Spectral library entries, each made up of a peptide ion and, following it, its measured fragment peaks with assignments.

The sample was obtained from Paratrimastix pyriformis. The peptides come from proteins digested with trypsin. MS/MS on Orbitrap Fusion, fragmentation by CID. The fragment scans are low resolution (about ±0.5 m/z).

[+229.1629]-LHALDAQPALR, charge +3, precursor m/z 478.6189
456.28	1.00 "y_4"
390.35	0.88 "b_5²⁺"
489.84	0.53 "b_7²⁺"
425.84	0.50 "b_6²⁺"
434.37	0.34
770.47	0.32 "y_7"
276.32	0.26 "b_3²⁺"
472.84	0.25 "precursor-H2O³⁺"
551.29	0.22 "b_3"
332.83	0.20 "b_4²⁺"
584.34	0.19 "y_5"
457.41	0.18 "y_4 iso1"
655.35	0.16 "y_6"
318.88	0.14
240.74	0.13 "b_2²⁺"
228.88	0.11 "y_4²⁺"
343.28	0.09 "b_1"
469.62	0.08
452.29	0.08 "a_2"
442.51	0.07 "y_8²⁺"
771.64	0.06 "y_7 iso1"
664.44	0.06 "b_4"
585.49	0.06 "y_5 iso1"
467.00	0.06
850.58	0.06 "b_6"
883.54	0.06 "y_8"
226.81	0.05
175.15	0.05 "y_1"
248.25	0.04
573.77	0.04 "b_9²⁺"
359.37	0.04 "y_3"
230.29	0.04
753.28	0.04
315.29	0.04 "a_1"
411.75	0.03
779.37	0.03 "b_5"
656.46	0.03 "y_6 iso1"
283.74	0.03
638.18	0.03
782.33	0.03
Match confidence: 99%

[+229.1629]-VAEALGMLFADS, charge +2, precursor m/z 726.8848
717.77	1.00 "precursor-H2O²⁺"
616.74	0.71
581.24	0.54
901.51	0.47 "b_7"
607.79	0.39
1014.65	0.35 "b_8"
507.85	0.34
689.35	0.28
654.90	0.21
708.77	0.18
451.28	0.18
674.22	0.16
439.03	0.15 "y_4"
1161.57	0.15 "b_9"
713.47	0.13 "b_5"
477.33	0.12
1051.50	0.12
672.01	0.12
552.26	0.11 "y_5"
660.39	0.10
693.87	0.10
670.08	0.09
600.17	0.09 "b_4"
694.80	0.09
681.18	0.09
447.22	0.09
715.49	0.08
899.93	0.08
663.63	0.08
902.61	0.07 "b_7 iso1"
654.11	0.07
682.98	0.07
801.15	0.07
765.64	0.07
718.79	0.07
509.68	0.06
698.49	0.06
958.11	0.06
962.94	0.06
1019.42	0.06
Match confidence: 99%

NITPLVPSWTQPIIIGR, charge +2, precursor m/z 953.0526
1267.85	1.00 "y_11"
788.95	0.31 "y_14²⁺"
638.41	0.25 "b_6"
1268.70	0.19 "y_11 iso1"
839.42	0.17 "y_15²⁺"
1577.03	0.10 "y_14"
621.32	0.09 "b_6-NH3"
668.45	0.07 "y_6"
1305.65	0.07
620.27	0.06 "b_6-H2O"
774.48	0.06
1366.95	0.05 "y_12"
674.77	0.05
932.53	0.05
1269.71	0.04
634.37	0.04 "y_11²⁺"
1237.89	0.03 "b_11"
897.56	0.03 "y_8"
1309.90	0.03
610.40	0.03 "a_6"
935.49	0.03
310.26	0.03
867.33	0.03
1111.77	0.02
1311.05	0.02
1508.95	0.02
345.23	0.02 "y_3"
603.21	0.02
411.17	0.02
830.46	0.02
796.52	0.02 "y_7"
789.83	0.02
873.20	0.02
1674.27	0.02
938.50	0.02
329.25	0.02 "b_3"
1124.53	0.02
760.16	0.02
539.32	0.02 "b_5"
1249.82	0.02 "y_11-H2O"
Match confidence: 99%